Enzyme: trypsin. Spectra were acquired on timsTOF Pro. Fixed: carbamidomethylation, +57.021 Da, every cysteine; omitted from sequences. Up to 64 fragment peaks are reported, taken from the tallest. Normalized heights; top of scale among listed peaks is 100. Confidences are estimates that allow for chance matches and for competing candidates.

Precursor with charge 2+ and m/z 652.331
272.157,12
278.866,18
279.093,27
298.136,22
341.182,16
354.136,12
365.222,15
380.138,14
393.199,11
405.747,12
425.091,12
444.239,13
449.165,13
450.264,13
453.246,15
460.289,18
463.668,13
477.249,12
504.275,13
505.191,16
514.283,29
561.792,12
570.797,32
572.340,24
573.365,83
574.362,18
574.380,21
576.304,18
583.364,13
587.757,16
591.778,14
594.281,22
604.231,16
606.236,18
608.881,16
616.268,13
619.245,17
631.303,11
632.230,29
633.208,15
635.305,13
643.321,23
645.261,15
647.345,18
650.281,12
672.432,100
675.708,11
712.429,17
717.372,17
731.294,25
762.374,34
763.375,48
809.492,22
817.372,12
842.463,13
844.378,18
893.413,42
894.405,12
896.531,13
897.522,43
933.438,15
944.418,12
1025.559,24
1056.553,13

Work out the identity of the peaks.
y4 460.289, y5 573.365, y6 672.432, y7 809.492, y8 896.531, y9 1025.559, y10++ 570.797, b2 279.093, b5 632.230, b6 731.294, b7 844.378, y9-H2O++ 504.275, y10-H2O++ 561.792, a3 380.138, a5 604.231, p-H2O++ 643.321, int. ESH 354.136

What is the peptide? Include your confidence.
{"YDESHVITALR": 0.99}

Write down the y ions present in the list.
y4, y5, y6, y7, y8, y9 and y10.

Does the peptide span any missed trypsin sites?
Missed sites: 0.

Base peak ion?
m/z 672.432: y6, the last 6 residues (VITALR), charge 1+.